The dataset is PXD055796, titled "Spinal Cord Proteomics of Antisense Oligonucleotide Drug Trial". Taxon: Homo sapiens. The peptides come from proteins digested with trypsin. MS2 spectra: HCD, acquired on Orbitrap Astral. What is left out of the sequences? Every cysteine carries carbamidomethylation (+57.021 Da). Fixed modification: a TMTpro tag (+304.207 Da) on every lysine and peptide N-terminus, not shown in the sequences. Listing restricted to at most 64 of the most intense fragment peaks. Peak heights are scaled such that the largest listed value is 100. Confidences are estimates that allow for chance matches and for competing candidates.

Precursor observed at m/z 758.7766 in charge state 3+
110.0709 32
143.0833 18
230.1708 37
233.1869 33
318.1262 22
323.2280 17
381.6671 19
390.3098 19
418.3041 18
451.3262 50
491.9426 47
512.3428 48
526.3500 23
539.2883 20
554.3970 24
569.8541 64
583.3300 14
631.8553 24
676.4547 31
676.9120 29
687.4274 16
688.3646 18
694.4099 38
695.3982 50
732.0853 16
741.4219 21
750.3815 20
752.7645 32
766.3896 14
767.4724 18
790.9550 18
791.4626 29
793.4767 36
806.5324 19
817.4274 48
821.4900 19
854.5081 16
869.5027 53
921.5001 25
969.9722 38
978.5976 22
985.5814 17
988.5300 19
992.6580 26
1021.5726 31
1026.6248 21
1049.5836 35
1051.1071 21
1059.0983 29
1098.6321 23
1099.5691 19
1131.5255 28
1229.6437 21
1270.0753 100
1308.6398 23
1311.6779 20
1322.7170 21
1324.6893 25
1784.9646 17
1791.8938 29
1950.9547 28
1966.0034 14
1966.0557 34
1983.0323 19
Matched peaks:
- 451.33: y1+
- 526.35: b5++
- 569.85: b6++
- 676.91: b8++
- 694.41: y3+
- 741.42: b9++
- 752.76: precursor-H2O+++
- 790.96: b10++
- 791.46: b10++ iso1
- 793.48: y4+
- 1021.57: y6+
- 1324.69: y9+
Call: KVGGTSDVEVNEK, almost certain
Mods: only the fixed ones
Elemental formula: C80[13C]21H171N19[15N]6O32
Calculated monoisotopic mass: 2273.3049 Da
Precursor error: +1.4 ppm
Protein: 60 kDa heat shock protein, mitochondrial (HSPD1, P10809)
Residues: 405-417
Taxon: Homo sapiens
Cleavage: one end was not made by the enzyme
Residues whose order the peaks leave open: K1-G4, N11-E12